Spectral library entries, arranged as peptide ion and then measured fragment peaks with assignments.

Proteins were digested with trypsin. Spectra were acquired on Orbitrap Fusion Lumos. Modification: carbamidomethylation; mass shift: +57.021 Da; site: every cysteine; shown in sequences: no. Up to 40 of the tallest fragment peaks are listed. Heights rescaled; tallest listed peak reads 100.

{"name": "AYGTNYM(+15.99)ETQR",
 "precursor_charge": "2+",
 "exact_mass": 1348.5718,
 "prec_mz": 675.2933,
 "mass": [129.065,129.102,136.076,147.112,175.119,187.144,207.113,215.139,230.077,235.108,244.108,244.166,247.104,258.109,291.167,297.120,331.199,345.105,362.132,404.226,414.178,432.247,444.178,461.201,533.269,616.306,657.345,680.305,779.371,793.390,843.371,880.420,893.413,957.413,964.533,994.464,1033.474,1034.459,1051.483,1115.479],
 "height": [13,9,55,9,21,24,63,46,20,16,8,39,17,16,12,11,13,11,13,19,10,9,12,10,25,30,15,25,40,10,26,13,44,21,20,38,9,11,100,35],
 "ion": ["","","Imm-Y","","y1","","a2","","","b2","","","","","","","","","","y3","","","","","y4","y5-CH4SO","","y5","y6-CH4SO","","y6","","y7-CH4SO","y7","","y8-CH4SO","","","y9-CH4SO","y9"]}
Match probability: 0.99

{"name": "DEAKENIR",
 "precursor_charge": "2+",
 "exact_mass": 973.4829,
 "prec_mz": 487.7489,
 "mass": [110.071,129.102,141.102,143.118,147.113,169.097,175.119,181.061,186.087,199.072,200.140,217.082,242.151,245.077,272.173,288.203,311.145,341.219,402.246,470.234,479.240,513.278,519.253,531.290,602.289,618.298,620.300,642.358,659.384,673.326,689.320,691.338,730.419,770.374,788.394,841.451,859.464,869.454,958.495,974.491],
 "height": [5,37,5,6,4,6,19,7,7,5,8,28,5,31,7,4,4,4,16,4,8,5,6,78,5,5,27,12,67,6,14,27,100,24,56,34,7,6,8,61],
 "ion": ["","","","","","","y1","","","","int(AK)","a2","","b2","","y2","","","y3","","precursor-NH3^2","y4-H2O","","y4","","","","y5-NH3","y5","","","","y6","","","y7-H2O","y7","","","precursor"]}
Match probability: 0.99